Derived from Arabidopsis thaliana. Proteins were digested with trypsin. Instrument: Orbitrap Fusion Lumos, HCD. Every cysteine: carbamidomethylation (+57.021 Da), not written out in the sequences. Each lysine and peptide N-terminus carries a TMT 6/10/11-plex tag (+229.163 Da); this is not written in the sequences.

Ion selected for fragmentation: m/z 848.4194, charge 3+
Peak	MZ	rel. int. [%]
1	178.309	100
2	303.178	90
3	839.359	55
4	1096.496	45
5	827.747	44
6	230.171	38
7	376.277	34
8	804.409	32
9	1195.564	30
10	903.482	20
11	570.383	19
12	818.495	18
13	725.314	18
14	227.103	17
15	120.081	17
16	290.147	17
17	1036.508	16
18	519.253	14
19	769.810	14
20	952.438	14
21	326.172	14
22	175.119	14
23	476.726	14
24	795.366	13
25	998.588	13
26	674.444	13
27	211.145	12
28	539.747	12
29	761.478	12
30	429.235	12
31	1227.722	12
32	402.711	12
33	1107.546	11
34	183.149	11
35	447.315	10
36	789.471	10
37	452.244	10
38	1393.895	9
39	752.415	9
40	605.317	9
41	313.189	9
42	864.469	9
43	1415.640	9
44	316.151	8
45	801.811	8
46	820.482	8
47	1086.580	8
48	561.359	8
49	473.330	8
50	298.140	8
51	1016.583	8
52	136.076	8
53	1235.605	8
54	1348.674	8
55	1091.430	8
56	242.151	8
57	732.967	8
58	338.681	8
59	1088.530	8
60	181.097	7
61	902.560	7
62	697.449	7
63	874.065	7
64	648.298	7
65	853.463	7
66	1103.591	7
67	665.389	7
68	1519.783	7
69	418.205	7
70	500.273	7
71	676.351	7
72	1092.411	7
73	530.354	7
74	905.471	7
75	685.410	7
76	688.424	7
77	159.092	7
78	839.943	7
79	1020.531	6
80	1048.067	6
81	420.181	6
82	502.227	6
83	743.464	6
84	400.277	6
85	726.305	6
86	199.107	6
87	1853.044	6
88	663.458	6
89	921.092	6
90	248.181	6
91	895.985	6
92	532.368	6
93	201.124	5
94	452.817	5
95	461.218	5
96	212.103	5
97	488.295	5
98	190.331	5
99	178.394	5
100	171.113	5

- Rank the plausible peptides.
  1. GCYDNISGVIQALQFETN[Deamidated]QR	0.98

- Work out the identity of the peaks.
  120.08 [immonium F]; 136.08 [immonium Y]; 175.12 [y1+]; 230.17 [cleaved tag]; 303.18 [y2+]; 313.19 [internal IQA]; 418.21 [y3+]; 502.23 [y4-NH3+]; 519.25 [y4+]; 648.30 [y5+]; 725.31 [b4+]; 795.37 [y6+]; 839.36 [b5+]; 952.44 [b6+]; 1036.51 [y8+]; 1096.50 [b8+]; 1107.55 [y9+]; 1195.56 [b9+]; 1235.61 [y10+]